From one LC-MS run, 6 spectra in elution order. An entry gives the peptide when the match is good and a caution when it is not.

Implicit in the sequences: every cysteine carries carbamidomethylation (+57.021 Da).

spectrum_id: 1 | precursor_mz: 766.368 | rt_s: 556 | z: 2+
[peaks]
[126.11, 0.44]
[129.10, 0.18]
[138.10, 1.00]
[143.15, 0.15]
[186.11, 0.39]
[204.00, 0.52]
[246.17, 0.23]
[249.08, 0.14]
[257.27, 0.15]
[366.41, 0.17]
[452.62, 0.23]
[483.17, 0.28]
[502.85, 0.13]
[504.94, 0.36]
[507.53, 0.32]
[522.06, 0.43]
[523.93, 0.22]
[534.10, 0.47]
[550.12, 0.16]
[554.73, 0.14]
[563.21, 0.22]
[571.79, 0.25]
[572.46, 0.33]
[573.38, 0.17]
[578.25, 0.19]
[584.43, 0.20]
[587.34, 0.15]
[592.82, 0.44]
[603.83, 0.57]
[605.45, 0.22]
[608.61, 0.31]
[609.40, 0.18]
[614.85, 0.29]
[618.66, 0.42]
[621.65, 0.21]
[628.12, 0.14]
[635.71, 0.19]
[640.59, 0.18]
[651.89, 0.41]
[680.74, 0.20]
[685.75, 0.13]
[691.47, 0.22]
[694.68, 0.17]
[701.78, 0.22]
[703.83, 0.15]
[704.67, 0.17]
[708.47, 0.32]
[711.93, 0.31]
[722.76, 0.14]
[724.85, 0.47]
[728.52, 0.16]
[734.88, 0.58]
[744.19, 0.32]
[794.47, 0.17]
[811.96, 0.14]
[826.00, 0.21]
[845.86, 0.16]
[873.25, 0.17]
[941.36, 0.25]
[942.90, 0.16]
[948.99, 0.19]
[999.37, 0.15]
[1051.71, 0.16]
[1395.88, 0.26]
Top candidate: M[Oxidation]EKEYGSLKDSTK
Confidence: fairly high
Cleavages seen: 3 of 12
Protein match: Secretogranin-3 (SCG3, Q8WXD2)
Location: 376-388
Neutral mass: 1530.721 Da
Identified fragments:
578.25 y5
691.47 y6 +L
534.10 b4
129.10 y1-H2O
249.08 a2

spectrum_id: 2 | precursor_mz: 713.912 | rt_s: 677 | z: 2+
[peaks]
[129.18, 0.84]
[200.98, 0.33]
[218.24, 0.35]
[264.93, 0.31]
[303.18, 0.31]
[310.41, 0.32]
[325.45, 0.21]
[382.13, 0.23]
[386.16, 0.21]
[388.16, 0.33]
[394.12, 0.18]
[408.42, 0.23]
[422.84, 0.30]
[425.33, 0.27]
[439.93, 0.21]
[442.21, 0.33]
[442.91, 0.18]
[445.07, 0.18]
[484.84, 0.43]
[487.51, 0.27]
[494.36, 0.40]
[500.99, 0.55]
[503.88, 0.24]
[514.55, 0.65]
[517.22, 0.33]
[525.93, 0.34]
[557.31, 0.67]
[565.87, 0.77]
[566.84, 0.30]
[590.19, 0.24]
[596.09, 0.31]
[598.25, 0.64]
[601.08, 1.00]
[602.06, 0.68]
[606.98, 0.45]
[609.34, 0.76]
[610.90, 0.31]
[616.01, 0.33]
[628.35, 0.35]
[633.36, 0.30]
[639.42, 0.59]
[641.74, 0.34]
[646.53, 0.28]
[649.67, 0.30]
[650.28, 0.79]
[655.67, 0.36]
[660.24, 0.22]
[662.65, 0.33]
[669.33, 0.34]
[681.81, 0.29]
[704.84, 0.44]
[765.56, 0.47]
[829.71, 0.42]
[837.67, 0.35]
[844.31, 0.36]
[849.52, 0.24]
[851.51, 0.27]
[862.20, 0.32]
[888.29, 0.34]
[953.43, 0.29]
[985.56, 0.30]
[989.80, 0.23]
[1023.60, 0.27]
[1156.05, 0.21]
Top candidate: KKNAPPEPVPPPR
Confidence: fairly high
Cleavages seen: 3 of 12
Protein match: Neurosecretory protein VGF (VGF, O15240)
Location: 483-495
Neutral mass: 1425.809 Da
Identified fragments:
662.65 y6
888.29 y8 +PE
445.07 y8²⁺
985.56 y9 +P
442.21 b4
765.56 b7 +PPE
425.33 b4-NH3
704.84 p-H2O²⁺

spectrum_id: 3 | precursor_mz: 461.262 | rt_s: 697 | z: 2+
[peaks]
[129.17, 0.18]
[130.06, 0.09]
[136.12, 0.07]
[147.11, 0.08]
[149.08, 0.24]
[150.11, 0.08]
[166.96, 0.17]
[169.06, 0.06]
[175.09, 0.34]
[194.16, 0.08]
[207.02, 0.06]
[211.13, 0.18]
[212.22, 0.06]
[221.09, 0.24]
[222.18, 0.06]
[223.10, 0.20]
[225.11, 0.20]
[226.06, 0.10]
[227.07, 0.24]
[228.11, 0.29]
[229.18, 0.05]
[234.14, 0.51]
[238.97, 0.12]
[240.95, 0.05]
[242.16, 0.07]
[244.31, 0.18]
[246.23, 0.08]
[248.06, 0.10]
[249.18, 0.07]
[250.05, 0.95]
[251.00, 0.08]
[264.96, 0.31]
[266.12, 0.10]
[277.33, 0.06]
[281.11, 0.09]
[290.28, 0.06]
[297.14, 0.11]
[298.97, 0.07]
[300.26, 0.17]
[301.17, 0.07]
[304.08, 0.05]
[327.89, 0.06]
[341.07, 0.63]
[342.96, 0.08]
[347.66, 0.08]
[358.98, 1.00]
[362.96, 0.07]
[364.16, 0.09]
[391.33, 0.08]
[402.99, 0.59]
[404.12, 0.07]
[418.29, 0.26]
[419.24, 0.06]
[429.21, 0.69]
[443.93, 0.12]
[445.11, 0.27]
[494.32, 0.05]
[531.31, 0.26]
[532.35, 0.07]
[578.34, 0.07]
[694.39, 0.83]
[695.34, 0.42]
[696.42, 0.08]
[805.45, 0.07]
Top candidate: VQYLKDR
Confidence: medium
Neutral mass: 920.509 Da
Identified fragments:
175.09 y1 +R
418.29 y3 +KD
531.31 y4 +L
694.39 y5 +Y
347.66 y5²⁺
228.11 b2 +VQ
391.33 b3 +Y
805.45 y6-NH3
211.13 b2-NH3
136.12 immonium Y
419.24 y3 isotope
532.35 y4 isotope
695.34 y5 isotope

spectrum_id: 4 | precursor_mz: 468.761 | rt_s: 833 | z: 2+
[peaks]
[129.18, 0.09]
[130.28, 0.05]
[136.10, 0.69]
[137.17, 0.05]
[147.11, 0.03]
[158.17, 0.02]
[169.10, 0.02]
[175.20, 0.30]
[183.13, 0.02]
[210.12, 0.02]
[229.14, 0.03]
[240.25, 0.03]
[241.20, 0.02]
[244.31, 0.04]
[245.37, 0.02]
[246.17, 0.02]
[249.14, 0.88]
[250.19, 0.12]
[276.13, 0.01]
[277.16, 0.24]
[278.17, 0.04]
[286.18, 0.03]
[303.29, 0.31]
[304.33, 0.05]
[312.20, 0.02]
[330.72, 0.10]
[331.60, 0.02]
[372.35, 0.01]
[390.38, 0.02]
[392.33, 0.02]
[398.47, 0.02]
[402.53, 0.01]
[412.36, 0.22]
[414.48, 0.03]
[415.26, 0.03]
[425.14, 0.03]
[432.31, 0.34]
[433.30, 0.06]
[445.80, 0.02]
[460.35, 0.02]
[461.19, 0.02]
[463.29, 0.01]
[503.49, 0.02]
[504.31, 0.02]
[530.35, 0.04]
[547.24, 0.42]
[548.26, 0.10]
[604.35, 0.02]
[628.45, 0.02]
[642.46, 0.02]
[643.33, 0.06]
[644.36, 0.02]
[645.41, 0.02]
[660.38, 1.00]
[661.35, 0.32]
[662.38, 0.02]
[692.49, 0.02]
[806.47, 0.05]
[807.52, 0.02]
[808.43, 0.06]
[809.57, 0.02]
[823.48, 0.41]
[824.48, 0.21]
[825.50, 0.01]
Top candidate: IYLDEKR
Confidence: fairly high
Cleavages seen: 6 of 6
Protein match: SPARC-like protein 1 (SPARCL1, Q14515)
Location: 560-566
Neutral mass: 935.507 Da
Identified fragments:
175.20 y1 +R
303.29 y2 +K
432.31 y3 +E
547.24 y4 +D
660.38 y5 +L
330.72 y5²⁺
823.48 y6 +Y
412.36 y6²⁺
277.16 b2 +IY
390.38 b3 +L
286.18 y2-NH3
530.35 y4-NH3
643.33 y5-NH3
806.47 y6-NH3
249.14 a2
136.10 immonium Y
433.30 y3 isotope
548.26 y4 isotope
644.36 y5-NH3 isotope
661.35 y5 isotope
807.52 y6-NH3 isotope
824.48 y6 isotope

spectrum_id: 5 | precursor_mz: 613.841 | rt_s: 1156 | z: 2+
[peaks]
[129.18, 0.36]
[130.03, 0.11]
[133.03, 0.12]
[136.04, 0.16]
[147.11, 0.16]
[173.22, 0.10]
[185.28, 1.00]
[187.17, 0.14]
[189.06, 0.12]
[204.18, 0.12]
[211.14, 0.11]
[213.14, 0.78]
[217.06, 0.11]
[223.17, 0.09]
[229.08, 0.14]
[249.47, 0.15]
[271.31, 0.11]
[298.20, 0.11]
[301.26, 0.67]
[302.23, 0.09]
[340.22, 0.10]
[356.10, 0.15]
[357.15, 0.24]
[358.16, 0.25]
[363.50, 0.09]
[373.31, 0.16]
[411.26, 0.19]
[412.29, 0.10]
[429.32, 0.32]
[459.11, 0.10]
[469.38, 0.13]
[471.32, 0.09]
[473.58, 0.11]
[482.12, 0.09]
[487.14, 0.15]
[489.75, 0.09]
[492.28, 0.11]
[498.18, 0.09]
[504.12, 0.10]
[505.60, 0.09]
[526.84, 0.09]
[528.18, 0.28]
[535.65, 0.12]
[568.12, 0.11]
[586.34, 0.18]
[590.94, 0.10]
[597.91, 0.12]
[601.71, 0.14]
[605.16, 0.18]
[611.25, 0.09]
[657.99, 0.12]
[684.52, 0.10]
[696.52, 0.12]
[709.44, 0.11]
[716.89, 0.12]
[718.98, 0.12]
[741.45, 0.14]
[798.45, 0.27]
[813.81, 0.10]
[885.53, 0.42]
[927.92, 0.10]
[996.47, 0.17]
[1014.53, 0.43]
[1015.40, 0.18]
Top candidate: IVEEERNPLK
Confidence: high
Cleavages seen: 4 of 9
Protein match: A-kinase anchor protein 14 (AKAP14, Q86UN6)
Location: 54-63
Neutral mass: 1225.667 Da
Identified fragments:
147.11 y1 +K
357.15 y3 +PL
885.53 y7
1014.53 y8 +E
213.14 b2 +IV
129.18 y1-H2O
340.22 y3-NH3
996.47 y8-H2O
185.28 a2
471.32 y4 or b4
1015.40 y8 isotope

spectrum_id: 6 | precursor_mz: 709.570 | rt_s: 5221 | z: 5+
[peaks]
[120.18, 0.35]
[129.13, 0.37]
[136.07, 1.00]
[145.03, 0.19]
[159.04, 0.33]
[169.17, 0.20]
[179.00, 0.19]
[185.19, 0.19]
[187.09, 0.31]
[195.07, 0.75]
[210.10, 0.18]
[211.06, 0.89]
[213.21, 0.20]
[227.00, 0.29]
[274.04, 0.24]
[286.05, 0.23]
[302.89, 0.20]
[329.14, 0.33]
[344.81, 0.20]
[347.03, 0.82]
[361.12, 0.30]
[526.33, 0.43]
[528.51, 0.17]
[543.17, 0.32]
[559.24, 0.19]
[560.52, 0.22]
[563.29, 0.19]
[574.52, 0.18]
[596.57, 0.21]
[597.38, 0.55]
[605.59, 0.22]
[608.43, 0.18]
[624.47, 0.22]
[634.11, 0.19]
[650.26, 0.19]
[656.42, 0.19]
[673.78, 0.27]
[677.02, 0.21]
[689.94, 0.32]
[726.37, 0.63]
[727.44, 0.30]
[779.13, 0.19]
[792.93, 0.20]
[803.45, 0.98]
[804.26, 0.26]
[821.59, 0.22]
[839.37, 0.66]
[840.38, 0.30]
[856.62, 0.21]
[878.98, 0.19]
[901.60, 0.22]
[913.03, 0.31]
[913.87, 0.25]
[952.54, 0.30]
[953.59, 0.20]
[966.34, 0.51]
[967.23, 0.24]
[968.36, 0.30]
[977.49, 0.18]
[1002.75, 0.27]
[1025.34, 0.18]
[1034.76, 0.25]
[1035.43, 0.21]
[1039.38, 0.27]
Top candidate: QQARM[Oxidation]TASAASELILSKEQLYEM[Oxidation]FQNILGIK
Confidence: low
Neutral mass: 3542.814 Da
Identified fragments:
543.17 y5
1035.43 y17²⁺
803.45 b7
560.52 b11²⁺
966.34 b18²⁺
129.13 y1-H2O or b2²⁺
120.18 immonium F
136.07 immonium Y
804.26 b7 isotope

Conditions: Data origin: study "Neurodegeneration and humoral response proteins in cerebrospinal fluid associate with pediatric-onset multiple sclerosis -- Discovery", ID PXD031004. Source organism: Homo sapiens. The sample: material: cerebrospinal fluid; time: first demyelinating attack. The digesting enzyme was trypsin. The mass spectrometer was Orbitrap Fusion. Expect fragment mass errors of up to 0.5 m/z.